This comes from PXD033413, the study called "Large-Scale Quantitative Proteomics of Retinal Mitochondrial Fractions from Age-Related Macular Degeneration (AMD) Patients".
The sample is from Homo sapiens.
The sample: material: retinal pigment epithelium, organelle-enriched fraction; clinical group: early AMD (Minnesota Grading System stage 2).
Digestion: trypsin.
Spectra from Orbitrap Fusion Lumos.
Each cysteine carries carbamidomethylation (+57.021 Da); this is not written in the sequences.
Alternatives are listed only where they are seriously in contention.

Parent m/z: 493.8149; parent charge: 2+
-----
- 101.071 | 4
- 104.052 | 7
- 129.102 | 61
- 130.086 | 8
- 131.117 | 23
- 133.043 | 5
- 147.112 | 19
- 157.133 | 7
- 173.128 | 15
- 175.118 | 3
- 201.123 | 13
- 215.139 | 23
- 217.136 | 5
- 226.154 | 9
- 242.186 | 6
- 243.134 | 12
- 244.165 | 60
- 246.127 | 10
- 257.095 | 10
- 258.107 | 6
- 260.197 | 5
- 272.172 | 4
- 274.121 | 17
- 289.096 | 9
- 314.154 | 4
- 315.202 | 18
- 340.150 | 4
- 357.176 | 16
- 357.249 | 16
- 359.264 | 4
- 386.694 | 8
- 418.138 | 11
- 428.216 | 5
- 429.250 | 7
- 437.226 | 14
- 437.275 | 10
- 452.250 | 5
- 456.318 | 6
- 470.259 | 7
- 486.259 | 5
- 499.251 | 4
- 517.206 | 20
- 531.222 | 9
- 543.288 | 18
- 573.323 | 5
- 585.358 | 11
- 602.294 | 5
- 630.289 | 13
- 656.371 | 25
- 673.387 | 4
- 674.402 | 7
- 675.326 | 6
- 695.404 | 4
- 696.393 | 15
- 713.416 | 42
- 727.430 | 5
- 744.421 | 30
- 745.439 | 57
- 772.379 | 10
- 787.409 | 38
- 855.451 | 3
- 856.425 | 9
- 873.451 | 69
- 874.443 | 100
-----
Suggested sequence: LKAETLALK
Confidence: 0.90
Also possible: none in contention
Formula: C45H83N11O13
Calculated mass: 985.6172 Da
Backbone bonds with an ion: 5 of 8
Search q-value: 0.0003
From protein: UDP-glucuronosyltransferase 3A2 (UGT3A2, Q3SY77)
Position in protein: 415-423
Organism: Homo sapiens
Assigned peaks: 129.102 (y1-H2O), 130.086 (y1-NH3), 147.112 (y1), 242.186 (b2), 260.197 (y2), 437.275 (y8 2+), 674.402 (y6), 727.430 (b7), 745.439 (y7)
Probably co-isolated: ICQEVLPK (2+), giving 244.165 (y2), 274.121 (b2), 357.249 (y3), 456.318 (y4), 531.222 (b4), 585.358 (y5), 630.289 (b5), 713.416 (y6), 873.451 (y7)